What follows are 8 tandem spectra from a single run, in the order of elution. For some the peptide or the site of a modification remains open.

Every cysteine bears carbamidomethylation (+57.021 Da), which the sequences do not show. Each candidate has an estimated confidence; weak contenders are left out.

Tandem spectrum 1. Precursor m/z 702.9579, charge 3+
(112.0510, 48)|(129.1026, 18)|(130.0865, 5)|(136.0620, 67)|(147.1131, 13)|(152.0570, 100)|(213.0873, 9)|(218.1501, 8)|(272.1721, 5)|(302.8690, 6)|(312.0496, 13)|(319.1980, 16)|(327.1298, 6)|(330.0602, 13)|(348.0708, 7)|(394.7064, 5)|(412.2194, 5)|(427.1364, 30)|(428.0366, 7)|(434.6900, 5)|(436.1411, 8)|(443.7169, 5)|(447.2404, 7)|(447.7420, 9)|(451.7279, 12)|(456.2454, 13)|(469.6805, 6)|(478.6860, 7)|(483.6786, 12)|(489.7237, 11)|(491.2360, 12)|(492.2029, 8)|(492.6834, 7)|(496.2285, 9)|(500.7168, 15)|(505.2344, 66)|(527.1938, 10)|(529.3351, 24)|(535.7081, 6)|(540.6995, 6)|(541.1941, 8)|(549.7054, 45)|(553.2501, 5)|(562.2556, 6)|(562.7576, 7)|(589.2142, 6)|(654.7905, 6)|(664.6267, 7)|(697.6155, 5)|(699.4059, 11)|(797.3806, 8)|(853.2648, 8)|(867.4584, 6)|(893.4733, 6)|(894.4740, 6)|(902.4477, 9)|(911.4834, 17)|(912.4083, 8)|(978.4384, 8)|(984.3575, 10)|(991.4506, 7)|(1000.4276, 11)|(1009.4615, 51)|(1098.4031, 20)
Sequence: KSHS(ph)S(ph)PSLNPDTS(ph)PITAK
Conf.: very weak, 35%
Lower-ranked matches: KS(ph)HSS(ph)PSLNPDTS(ph)PITAK (very weak, 35%); KS(ph)HS(ph)SPSLNPDTS(ph)PITAK (very weak, 10%); KSHS(ph)S(ph)PSLNPDT(ph)SPITAK (very weak, 5%); something unlisted (very weak, 15%)
Peak labels for the first candidate:
y1: 147.1131
y2: 218.1501
y3: 319.1980
y5: 529.3351
y7: 797.3806
y8: 912.4083
y9: 1009.4615
y9++: 505.2344
y10++: 562.2556
b7++: 436.1411
b8: 984.3575
b8++: 492.6834
b9: 1098.4031
b9++: 549.7054
y1-H2O: 129.1026
y1-NH3: 130.0865
y7-H3PO4: 699.4059
y9-H3PO4: 911.4834
y9-H2O: 991.4506
y9-H3PO4++: 456.2454
y9-H2O++: 496.2285
y10-H2O++: 553.2501
b5-H3PO4: 589.2142
b7-H2O: 853.2648
b7-H2O++: 427.1364
b8-H2O++: 483.6786
b9-H3PO4: 1000.4276
b9-H3PO4++: 500.7168
b9-H2O++: 540.6995
b9-NH3++: 541.1941
internal PD: 213.0873
internal NPD: 327.1298
internal PSLN: 412.2194
y10++ isotope: 562.7576

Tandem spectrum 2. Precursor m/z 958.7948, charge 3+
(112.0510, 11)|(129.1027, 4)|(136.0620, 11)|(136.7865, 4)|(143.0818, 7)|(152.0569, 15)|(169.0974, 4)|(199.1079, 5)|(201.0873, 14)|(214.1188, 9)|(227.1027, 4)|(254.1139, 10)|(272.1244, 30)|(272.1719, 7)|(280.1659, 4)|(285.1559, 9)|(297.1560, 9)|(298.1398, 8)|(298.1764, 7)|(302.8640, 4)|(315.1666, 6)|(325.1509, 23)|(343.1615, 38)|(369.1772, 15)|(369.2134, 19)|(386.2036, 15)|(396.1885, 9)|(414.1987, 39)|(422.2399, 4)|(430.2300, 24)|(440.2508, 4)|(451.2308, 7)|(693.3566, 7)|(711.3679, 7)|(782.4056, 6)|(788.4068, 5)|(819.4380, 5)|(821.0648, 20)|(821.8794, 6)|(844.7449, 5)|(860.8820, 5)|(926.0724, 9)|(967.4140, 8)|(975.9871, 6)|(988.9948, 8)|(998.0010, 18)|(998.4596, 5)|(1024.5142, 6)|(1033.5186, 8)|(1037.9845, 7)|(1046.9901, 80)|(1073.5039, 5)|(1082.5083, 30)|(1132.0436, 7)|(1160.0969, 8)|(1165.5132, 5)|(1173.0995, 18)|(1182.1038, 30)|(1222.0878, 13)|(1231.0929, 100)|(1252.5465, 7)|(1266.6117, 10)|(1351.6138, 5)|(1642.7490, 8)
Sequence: EAAAAPTVAPGPAQPGHVSPTPATTS(ph)PGEK
Conf.: moderate, 70%
Lower-ranked matches: EAAAAPTVAPGPAQPGHVSPTPATT(ph)SPGEK (very weak, 10%); EAAAAPTVAPGPAQPGHVSPTPAT(ph)TSPGEK (very weak, 10%)
Peak labels for the first candidate:
y4: 430.2300
y9: 967.4140
y11: 1165.5132
y12: 1252.5465
y13: 1351.6138
y16: 1642.7490
y16++: 821.8794
y20++: 998.4596
y21++: 1046.9901
y22++: 1082.5083
y23++: 1132.0436
y25++: 1231.0929
y26++: 1266.6117
b2: 201.0873
b3: 272.1244
b4: 343.1615
b5: 414.1987
b8: 711.3679
b9: 782.4056
y1-H2O: 129.1027
y3-H2O: 315.1666
y21-H3PO4++: 998.0010
y21-H2O++: 1037.9845
y22-H2O++: 1073.5039
y25-H3PO4++: 1182.1038
y25-H2O++: 1222.0878
b3-H2O: 254.1139
b4-H2O: 325.1509
b5-H2O: 396.1885
b8-H2O: 693.3566
a5: 386.2036
internal AA: 143.0818
internal AP: 169.0974
internal PT: 199.1079
internal AAA: 214.1188
internal PTV-H2O: 280.1659
internal AAAA: 285.1559
internal PAQ: 297.1560
internal PTV: 298.1764
internal APTV: 369.2134
internal PGPAQ: 451.2308

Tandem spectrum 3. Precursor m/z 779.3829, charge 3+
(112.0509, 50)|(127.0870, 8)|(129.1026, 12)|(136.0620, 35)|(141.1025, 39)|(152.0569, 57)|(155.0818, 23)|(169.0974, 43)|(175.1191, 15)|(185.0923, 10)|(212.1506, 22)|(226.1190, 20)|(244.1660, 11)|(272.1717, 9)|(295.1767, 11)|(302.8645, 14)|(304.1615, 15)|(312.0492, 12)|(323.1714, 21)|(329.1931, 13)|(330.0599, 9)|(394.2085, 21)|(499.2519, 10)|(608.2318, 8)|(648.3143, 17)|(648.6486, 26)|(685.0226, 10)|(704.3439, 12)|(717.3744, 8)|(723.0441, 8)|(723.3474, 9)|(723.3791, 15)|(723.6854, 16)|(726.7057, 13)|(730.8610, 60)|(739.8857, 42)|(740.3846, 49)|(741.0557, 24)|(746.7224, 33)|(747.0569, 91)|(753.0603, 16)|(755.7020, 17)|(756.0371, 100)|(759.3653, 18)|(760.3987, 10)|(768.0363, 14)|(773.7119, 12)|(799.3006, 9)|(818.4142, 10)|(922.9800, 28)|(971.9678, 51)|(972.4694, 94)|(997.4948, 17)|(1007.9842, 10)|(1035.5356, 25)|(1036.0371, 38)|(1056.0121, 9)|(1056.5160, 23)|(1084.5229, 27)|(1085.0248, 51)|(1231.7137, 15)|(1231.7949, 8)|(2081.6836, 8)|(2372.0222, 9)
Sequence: APGPAPLSS(ph)PVREPPQLEEER
Conf.: weak, 60%
Lower-ranked matches: APGPAPLS(ph)SPVREPPQLEEER (very weak, 30%)
Peak labels for the first candidate:
y1: 175.1191
y2: 304.1615
y8: 997.4948
y8++: 499.2519
y12++: 739.8857
y16++: 971.9678
y18++: 1056.0121
y18+++: 704.3439
y19++: 1084.5229
y19+++: 723.3474
y20+++: 755.7020
b2: 169.0974
b3: 226.1190
b4: 323.1714
b5: 394.2085
y16-H3PO4++: 922.9800
y19-H3PO4++: 1035.5356
b9-H3PO4: 760.3987
b19-H2O++: 1007.9842
a2: 141.1025
a4: 295.1767
prec-H3PO4+++: 746.7224
prec-NH3+++: 773.7119
y19+++ isotope: 723.6854
y12++ isotope: 740.3846
y16++ isotope: 972.4694
y19-H3PO4++ isotope: 1036.0371
y18++ isotope: 1056.5160
y19++ isotope: 1085.0248

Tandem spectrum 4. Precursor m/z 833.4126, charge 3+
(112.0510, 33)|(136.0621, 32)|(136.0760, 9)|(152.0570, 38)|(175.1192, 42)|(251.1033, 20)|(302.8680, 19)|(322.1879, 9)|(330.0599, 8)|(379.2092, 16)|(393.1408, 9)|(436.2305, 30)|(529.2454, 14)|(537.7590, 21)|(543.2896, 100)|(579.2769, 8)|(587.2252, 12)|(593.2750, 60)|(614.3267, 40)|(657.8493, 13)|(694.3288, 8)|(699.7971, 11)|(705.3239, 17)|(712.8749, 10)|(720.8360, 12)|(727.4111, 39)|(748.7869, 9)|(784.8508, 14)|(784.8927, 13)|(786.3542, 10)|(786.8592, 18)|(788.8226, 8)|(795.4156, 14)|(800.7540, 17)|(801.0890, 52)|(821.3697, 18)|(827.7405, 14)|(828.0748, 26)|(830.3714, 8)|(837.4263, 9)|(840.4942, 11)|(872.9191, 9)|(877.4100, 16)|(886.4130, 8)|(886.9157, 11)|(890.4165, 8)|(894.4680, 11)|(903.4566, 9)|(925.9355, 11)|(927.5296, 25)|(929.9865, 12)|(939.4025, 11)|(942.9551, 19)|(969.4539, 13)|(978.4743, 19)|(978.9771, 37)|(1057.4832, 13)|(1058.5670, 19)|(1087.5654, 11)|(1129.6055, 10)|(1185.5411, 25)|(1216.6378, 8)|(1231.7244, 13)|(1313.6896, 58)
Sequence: SAIVRS(ph)PEHQPSAMSLLAPPSSR
Conf.: weak, 60%
Lower-ranked matches: S(ph)AIVRSPEHQPSAMSLLAPPSSR (very weak, 35%)
Peak labels for the first candidate:
y1: 175.1192
y5: 543.2896
y6: 614.3267
y7: 727.4111
y8: 840.4942
y9: 927.5296
y10: 1058.5670
y11: 1129.6055
y12: 1216.6378
y13: 1313.6896
b6: 694.3288
b9: 1057.4832
b9++: 529.2454
b10: 1185.5411
b10++: 593.2750
b13++: 720.8360
b14++: 786.3542
b16++: 886.4130
b17++: 942.9551
b18++: 978.4743
b10-H3PO4: 1087.5654
b16-H3PO4++: 837.4263
b16-H2O++: 877.4100
prec-H3PO4+++: 800.7540
prec-NH3+++: 827.7405
b14++ isotope: 786.8592
prec-NH3+++ isotope: 828.0748
b16++ isotope: 886.9157
b18++ isotope: 978.9771

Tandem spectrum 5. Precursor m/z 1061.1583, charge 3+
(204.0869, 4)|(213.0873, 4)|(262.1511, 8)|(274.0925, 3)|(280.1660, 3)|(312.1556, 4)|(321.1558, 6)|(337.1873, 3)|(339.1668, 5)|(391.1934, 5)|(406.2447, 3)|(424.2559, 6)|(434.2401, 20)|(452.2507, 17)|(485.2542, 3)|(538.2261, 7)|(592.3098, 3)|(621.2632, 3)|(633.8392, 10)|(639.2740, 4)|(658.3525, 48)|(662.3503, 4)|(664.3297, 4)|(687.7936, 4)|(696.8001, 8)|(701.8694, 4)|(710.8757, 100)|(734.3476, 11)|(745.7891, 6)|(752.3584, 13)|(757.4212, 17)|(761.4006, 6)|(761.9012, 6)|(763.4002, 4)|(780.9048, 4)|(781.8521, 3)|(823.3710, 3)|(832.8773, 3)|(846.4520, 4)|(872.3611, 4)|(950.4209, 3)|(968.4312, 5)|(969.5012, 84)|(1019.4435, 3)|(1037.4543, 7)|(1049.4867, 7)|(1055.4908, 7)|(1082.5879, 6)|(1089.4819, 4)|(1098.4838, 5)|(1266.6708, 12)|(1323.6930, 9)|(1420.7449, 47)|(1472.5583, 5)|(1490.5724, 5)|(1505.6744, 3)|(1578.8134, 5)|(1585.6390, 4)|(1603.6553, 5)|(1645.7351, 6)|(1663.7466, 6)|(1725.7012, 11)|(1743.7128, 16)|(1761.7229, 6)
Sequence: EN(deam)GHVT(ph)ISESPEELGTPGPSLPDVPGIESR
Conf.: strong, 90%
Lower-ranked matches: none
Peak labels:
y2: 262.1511
y3: 391.1934
y6: 658.3525
y7: 757.4212
y9: 969.5012
y9++: 485.2542
y10: 1082.5879
y12: 1266.6708
y12++: 633.8392
y13: 1323.6930
y13++: 662.3503
y14: 1420.7449
y14++: 710.8757
y15++: 761.4006
y16: 1578.8134
y17++: 846.4520
b5: 538.2261
b13: 1490.5724
b13++: 745.7891
b14: 1603.6553
b16: 1761.7229
y14-H2O++: 701.8694
y16-H2O++: 780.9048
b6-H3PO4: 621.2632
b7-H3PO4: 734.3476
b9-H3PO4: 950.4209
b10-H3PO4: 1037.4543
b13-H2O: 1472.5583
b13-H3PO4++: 696.8001
b14-H3PO4: 1505.6744
b14-H2O: 1585.6390
b15-H3PO4++: 781.8521
b16-H3PO4: 1663.7466
b16-H2O: 1743.7128
b16-H2O++: 872.3611
b21-NH3++: 1098.4838
prec-NH3+++: 1055.4908
internal PD: 213.0873
internal PDV: 312.1556
internal PGPS: 339.1668
internal PGPSL: 452.2507
y15++ isotope: 761.9012

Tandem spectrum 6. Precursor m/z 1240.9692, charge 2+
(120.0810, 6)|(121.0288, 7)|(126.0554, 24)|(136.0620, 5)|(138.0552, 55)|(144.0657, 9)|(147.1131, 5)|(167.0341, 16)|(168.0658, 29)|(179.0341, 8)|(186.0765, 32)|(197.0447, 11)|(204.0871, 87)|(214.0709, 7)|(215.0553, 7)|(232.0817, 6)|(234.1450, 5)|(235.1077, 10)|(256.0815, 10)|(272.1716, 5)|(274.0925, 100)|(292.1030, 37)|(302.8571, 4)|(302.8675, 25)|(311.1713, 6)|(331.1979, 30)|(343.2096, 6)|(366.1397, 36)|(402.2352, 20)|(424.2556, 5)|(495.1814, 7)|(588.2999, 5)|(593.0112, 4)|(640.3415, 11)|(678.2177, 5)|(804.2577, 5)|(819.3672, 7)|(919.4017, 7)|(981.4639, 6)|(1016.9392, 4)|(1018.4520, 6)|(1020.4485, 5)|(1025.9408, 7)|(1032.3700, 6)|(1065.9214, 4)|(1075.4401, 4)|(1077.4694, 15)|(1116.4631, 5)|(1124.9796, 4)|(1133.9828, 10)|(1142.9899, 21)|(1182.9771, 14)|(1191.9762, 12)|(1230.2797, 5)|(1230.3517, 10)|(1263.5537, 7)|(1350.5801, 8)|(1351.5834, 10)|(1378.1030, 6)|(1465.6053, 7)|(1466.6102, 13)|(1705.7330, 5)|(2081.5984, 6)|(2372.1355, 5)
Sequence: SFFT(ph)DGS(ph)LDSWGTSEDADAPSK isolated at M+1
Conf.: weak, 50%
Lower-ranked matches: S(ph)FFTDGS(ph)LDSWGTSEDADAPSK isolated at M+1 (weak, 45%)
Peak labels for the first candidate:
y1: 147.1131
y2: 234.1450
y3: 331.1979
y4: 402.2352
y6: 588.2999
y9: 919.4017
y10: 1020.4485
y11: 1077.4694
y12: 1263.5537
y13: 1350.5801
y14: 1465.6053
b2: 235.1077
b5: 678.2177
b7-H3PO4: 804.2577
b9-H3PO4: 1032.3700
imm(F): 120.0810
y13 isotope: 1351.5834
y14 isotope: 1466.6102

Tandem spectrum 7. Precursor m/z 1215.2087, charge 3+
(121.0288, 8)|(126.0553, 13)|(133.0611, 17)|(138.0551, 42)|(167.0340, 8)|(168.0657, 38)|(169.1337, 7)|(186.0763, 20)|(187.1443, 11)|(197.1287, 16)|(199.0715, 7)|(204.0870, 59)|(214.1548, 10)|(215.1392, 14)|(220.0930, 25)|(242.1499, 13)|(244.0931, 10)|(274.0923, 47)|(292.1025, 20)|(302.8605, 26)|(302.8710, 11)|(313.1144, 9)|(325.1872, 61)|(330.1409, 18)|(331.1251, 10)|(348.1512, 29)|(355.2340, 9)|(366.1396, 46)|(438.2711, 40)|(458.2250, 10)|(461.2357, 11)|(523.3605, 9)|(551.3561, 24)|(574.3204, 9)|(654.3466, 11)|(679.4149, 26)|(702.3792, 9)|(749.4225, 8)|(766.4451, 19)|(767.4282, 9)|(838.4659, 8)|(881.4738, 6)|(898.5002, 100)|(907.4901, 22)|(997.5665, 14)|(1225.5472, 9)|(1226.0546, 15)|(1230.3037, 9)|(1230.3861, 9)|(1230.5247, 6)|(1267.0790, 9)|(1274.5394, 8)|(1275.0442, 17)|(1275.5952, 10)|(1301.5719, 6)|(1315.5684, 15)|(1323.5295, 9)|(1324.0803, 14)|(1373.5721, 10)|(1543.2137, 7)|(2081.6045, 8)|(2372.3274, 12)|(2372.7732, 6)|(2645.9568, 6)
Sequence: TLENPVLAS(ph)PPKEDEDGAS(ph)EENYVPVQLLQSN isolated at M+1
Conf.: moderate, 75%
Lower-ranked matches: TLENPVLAS(ph)PPKEDEDGASEENY(ph)VPVQLLQSN isolated at M+1 (very weak, 15%); something unlisted (very weak, 10%)
Peak labels for the first candidate:
y1: 133.0611
y2: 220.0930
y3: 348.1512
y4: 461.2357
y5: 574.3204
y6: 702.3792
y8: 898.5002
y9: 997.5665
b2: 215.1392
b4: 458.2250
b6: 654.3466
b7: 767.4282
b8: 838.4659
b23++: 1323.5295
y3-H2O: 330.1409
y3-NH3: 331.1251
y8-NH3: 881.4738
b2-H2O: 197.1287
b7-H2O: 749.4225
b9-H3PO4: 907.4901
b23-H3PO4++: 1274.5394
b24-H3PO4++: 1324.0803
a2: 187.1443
internal DGA: 244.0931
internal PVQ: 325.1872
internal QLL: 355.2340
internal PVQL: 438.2711
internal PVQLL: 551.3561
internal PVQLLQ: 679.4149
b23-H3PO4++ isotope: 1275.0442

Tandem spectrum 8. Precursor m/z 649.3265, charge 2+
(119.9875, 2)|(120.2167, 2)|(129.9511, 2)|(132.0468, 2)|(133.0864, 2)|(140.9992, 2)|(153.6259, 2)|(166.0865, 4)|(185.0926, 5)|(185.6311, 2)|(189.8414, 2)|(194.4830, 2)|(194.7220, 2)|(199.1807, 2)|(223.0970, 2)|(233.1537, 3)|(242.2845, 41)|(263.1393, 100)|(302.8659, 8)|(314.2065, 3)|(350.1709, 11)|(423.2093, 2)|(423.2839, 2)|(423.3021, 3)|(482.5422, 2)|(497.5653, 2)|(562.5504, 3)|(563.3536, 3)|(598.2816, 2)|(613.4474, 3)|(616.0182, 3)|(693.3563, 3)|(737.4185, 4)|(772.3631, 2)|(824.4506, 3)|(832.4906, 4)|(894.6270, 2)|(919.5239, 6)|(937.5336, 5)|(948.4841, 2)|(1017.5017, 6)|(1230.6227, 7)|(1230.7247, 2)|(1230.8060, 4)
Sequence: LLLGS(ph)PSSLSPF
Conf.: moderate, 70%
Lower-ranked matches: LLLGSPS(ph)SLSPF (very weak, 10%); LLLGSPSS(ph)LSPF (very weak, 5%)
Peak labels for the first candidate:
y1: 166.0865
y2: 263.1393
y3: 350.1709
b9: 948.4841
b6-H3PO4: 563.3536
b8-H3PO4: 737.4185
b10-H3PO4: 937.5336
b10-H2O: 1017.5017
a2: 199.1807
internal PS: 185.0926

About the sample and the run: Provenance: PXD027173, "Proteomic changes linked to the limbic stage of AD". Origin (species): Homo sapiens. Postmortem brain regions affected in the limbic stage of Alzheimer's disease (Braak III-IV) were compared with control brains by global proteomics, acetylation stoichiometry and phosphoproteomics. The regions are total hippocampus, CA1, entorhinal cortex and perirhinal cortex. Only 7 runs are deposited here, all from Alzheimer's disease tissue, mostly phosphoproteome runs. The peptides result from digestion with trypsin. The peptide ions were fragmented by HCD; the mass spectrometer was Q Exactive HF.